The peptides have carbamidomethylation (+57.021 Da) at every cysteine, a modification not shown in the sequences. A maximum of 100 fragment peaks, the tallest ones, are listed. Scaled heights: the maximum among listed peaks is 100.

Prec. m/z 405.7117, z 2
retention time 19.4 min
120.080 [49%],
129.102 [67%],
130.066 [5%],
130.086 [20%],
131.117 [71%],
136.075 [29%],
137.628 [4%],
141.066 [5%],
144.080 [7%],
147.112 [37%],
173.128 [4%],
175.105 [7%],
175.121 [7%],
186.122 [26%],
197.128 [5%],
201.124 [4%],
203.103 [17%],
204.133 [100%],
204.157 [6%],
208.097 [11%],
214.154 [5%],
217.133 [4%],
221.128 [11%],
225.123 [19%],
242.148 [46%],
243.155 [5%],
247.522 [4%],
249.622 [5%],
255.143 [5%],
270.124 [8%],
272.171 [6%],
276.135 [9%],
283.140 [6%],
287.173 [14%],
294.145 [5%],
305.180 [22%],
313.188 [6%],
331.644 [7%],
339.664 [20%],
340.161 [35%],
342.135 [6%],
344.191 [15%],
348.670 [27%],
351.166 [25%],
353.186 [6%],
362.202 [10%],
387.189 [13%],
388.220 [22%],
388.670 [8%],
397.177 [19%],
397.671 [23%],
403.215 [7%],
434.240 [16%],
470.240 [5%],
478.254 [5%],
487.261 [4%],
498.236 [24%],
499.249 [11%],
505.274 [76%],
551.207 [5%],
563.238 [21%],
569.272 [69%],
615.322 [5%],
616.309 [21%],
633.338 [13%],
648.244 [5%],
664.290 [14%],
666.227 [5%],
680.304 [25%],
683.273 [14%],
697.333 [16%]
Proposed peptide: LQAFGM(ox)K
Est. probability: 0.99
Formula: C36H59N9O10S
Precursor error: -2.1 ppm
Bond coverage: 6 of 6
Peak assignments: 147.112 y1, 294.145 y2, 351.166 y3, 498.236 y4, 249.622 y4++, 569.272 y5, 697.333 y6, 242.148 b2, 313.188 b3, 129.102 y1-H2O, 130.086 y1-NH3, 276.135 y2-H2O, 434.240 y4-CH4SO, 505.274 y5-CH4SO, 680.304 y6-NH3, 225.123 b2-NH3, 214.154 a2, 120.080 imm. F

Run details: The sample under study is from Caenorhabditis elegans. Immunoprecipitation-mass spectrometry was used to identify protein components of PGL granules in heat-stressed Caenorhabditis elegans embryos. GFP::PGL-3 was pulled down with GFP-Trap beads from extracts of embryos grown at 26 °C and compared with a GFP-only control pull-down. Conditions of this sample: material: embryos; treatment: heat stress (26 °C); extract: GFP-Trap immunoprecipitation. The digestion used trypsin. The instrument in this experiment was Orbitrap Exploris 480; ions were fragmented by HCD.